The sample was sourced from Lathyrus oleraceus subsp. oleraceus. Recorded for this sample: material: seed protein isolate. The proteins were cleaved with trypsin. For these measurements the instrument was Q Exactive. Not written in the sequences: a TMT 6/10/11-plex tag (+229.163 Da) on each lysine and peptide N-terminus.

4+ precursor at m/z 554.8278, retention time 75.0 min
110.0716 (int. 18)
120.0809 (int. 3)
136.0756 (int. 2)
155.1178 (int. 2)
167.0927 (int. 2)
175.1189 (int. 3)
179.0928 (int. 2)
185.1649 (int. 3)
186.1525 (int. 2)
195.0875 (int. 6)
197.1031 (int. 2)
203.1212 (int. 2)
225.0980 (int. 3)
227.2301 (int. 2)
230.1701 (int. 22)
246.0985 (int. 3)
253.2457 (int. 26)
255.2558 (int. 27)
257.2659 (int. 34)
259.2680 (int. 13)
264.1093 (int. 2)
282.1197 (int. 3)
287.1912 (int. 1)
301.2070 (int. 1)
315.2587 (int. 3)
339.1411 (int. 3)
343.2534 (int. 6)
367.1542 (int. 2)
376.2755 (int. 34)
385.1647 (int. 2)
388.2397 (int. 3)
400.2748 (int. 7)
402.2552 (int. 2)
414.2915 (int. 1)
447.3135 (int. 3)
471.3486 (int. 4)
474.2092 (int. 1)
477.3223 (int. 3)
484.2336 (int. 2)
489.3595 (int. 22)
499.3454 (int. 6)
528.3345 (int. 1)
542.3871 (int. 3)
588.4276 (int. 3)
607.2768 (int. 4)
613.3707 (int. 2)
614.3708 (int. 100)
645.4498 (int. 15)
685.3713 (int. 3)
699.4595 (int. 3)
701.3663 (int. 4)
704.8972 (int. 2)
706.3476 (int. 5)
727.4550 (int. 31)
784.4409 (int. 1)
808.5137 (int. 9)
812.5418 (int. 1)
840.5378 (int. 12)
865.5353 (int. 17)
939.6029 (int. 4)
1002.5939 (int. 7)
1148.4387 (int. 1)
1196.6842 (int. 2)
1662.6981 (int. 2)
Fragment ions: 614.3708 = b4, 376.2755 = y1, 727.4550 = b5, 489.3595 = y2, 230.1701 = intact tag, 110.0716 = imm H, 865.5353 = y6, 645.4498 = y4, 840.5378 = b6, 808.5137 = y5, 400.2748 = b2, 1002.5939 = y7, 499.3454 = b3, 343.2534 = b1, 195.0875 = int. HG, 939.6029 = b7, 471.3486 = a3, 699.4595 = a5, 315.2587 = a1, 282.1197 = int. GSH, 588.4276 = y3, 225.0980 = int. SH, 339.1411 = int. GSHG, 264.1093 = int. GSH-H2O, 136.0756 = imm Y, 197.1031 = int. SH-CO, 1196.6842 = b10-H2O, 167.0927 = int. HG-CO, 704.8972 = b12++, 812.5418 = a6
Interpretation: LGVDILVMGSHGYGVIK
How sure: firm, 99%
PTMs: only the fixed ones; Chemical formula: C96[13C]8H172N22[15N]2O26S; Theoretical neutral mass: 2215.2804 Da; Mass error: +0.7 ppm; Matched intensity: 68%; Bonds covered: 14 of 16; Protein: UspA domain-containing protein (KIW84_064127, A0A9D4WD51); Residues: 116-132; Protein's organism: Pisum sativum; Precursor neutral mass: 2215.282 Da; Residues the ladder does not order: M8-S10